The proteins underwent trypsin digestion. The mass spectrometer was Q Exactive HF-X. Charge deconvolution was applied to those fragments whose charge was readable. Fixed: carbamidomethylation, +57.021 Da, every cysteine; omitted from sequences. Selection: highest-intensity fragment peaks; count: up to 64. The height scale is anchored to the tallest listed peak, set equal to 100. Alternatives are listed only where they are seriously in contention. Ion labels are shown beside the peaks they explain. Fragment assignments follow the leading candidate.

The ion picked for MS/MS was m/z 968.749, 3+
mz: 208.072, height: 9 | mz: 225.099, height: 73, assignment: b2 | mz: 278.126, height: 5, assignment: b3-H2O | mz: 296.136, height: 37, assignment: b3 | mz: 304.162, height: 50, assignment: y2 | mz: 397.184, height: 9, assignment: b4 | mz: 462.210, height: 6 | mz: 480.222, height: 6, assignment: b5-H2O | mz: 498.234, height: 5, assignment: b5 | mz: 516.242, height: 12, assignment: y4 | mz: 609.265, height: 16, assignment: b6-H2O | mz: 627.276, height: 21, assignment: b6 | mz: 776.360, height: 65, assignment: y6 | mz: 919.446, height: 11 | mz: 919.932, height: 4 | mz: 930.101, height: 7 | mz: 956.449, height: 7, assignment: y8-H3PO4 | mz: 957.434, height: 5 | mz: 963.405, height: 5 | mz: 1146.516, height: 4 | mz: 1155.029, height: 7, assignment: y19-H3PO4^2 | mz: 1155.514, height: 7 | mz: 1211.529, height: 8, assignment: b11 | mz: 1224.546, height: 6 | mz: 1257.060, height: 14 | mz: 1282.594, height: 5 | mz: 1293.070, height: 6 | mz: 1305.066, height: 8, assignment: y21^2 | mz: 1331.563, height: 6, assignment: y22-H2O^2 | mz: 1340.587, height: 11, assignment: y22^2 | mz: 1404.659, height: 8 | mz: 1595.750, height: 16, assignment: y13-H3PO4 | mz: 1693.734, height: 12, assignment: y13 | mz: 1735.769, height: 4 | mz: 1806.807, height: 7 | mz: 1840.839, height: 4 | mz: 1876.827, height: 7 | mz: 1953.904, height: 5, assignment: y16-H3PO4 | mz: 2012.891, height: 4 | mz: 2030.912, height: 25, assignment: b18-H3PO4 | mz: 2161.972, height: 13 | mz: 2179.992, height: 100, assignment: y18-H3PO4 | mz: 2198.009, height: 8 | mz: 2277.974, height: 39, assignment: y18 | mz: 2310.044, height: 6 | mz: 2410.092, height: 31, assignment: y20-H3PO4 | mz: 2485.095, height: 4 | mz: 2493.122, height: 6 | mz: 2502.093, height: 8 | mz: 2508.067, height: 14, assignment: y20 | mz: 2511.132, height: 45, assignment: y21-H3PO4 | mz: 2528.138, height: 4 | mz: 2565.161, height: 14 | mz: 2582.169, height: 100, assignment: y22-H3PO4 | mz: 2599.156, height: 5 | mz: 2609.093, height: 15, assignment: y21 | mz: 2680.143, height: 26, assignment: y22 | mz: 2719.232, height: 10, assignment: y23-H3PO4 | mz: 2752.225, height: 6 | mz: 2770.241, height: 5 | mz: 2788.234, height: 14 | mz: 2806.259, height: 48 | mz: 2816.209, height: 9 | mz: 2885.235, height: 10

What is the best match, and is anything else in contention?
SHATTEPEQTEPEQREPT[+79.9663]PYPDER (near certain, 98%)

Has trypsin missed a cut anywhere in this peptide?
Missed cleavage count: 1; located after R15.

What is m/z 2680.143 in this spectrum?
m/z 2680.143 represents y22, namely the last 22 residues (ATTEPEQTEPEQREPTPYPDER), charge 1+.

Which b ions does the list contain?
b2, b3, b4, b5, b6 and b11.